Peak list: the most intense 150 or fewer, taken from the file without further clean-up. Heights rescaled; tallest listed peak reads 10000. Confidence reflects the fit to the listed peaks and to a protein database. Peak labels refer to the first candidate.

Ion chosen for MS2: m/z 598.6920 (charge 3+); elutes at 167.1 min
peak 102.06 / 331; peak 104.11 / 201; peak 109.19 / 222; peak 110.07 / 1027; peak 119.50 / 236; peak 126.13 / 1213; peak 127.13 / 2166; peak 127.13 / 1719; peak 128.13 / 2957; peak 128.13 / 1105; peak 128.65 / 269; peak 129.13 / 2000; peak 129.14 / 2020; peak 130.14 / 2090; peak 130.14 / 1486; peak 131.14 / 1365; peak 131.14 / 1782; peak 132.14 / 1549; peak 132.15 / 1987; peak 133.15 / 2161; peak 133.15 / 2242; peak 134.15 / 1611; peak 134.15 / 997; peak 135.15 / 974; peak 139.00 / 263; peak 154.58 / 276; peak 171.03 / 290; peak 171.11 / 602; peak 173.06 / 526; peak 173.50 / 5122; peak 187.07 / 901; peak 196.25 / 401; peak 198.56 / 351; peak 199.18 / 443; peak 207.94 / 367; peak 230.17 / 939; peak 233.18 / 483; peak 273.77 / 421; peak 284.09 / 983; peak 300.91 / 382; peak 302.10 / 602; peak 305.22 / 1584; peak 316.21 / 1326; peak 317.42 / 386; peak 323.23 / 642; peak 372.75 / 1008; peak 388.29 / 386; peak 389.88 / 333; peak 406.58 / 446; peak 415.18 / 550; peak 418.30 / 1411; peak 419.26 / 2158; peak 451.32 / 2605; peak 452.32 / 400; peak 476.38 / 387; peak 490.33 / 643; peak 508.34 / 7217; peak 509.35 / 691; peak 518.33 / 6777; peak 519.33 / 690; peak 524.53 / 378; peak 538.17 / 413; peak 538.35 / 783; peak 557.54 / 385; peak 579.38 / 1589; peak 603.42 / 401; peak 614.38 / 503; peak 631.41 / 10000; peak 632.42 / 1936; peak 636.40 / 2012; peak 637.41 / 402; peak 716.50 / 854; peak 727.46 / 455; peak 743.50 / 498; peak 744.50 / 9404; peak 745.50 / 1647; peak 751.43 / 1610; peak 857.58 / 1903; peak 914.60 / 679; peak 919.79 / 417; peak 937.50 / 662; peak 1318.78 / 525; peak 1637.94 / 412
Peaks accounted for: [(102.06, "immonium E"), (126.13, "reporter ion"), (127.13, "reporter ion"), (127.13, "reporter ion"), (128.13, "reporter ion"), (128.13, "reporter ion"), (129.13, "reporter ion"), (129.14, "reporter ion"), (130.14, "reporter ion"), (130.14, "reporter ion"), (131.14, "reporter ion"), (131.14, "reporter ion"), (132.14, "reporter ion"), (132.15, "reporter ion"), (133.15, "reporter ion"), (133.15, "reporter ion"), (134.15, "reporter ion"), (134.15, "reporter ion"), (135.15, "reporter ion"), (171.11, "int. LG"), (173.06, "int. DG"), (187.07, "int. GE"), (284.09, "int. GED-H2O"), (302.10, "int. GED"), (305.22, "whole tag"), (415.18, "int. LGED"), (419.26, "b1"), (451.32, "y1"), (452.32, "y1 isotope"), (490.33, "a2"), (508.34, "y2"), (509.35, "y2 isotope"), (518.33, "b2"), (519.33, "b2 isotope"), (579.38, "y3"), (603.42, "a3"), (614.38, "b3-NH3"), (631.41, "b3"), (632.42, "b3 isotope"), (636.40, "y4"), (637.41, "y4 isotope"), (716.50, "a4"), (744.50, "b4"), (745.50, "b4 isotope"), (751.43, "y5"), (857.58, "b5"), (914.60, "b6"), (937.50, "y7")]
Peptide call: [TMTpro]-NVLLLGEDGAGK[TMTpro] (99%)
Modified residues: a TMTpro tag on the N-terminus and a TMTpro tag on K12
Formula: C67[13C]14H138N16[15N]4O24
Theoretical neutral mass: 1793.0544 Da
Precursor error: -0.1 ppm
Protein: Cytoplasmic dynein 1 light intermediate chain 1 (Dync1li1, Q8R1Q8)
Position in protein: 69-80
Taxon: Mus musculus
Measured neutral mass: 1793.054 Da
Stretches of unproven order: none

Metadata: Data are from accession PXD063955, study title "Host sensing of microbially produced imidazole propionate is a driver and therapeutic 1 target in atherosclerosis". The specimen is from Mus musculus. Enzyme used for proteolysis: trypsin. How were the spectra acquired? On Orbitrap Fusion, using HCD.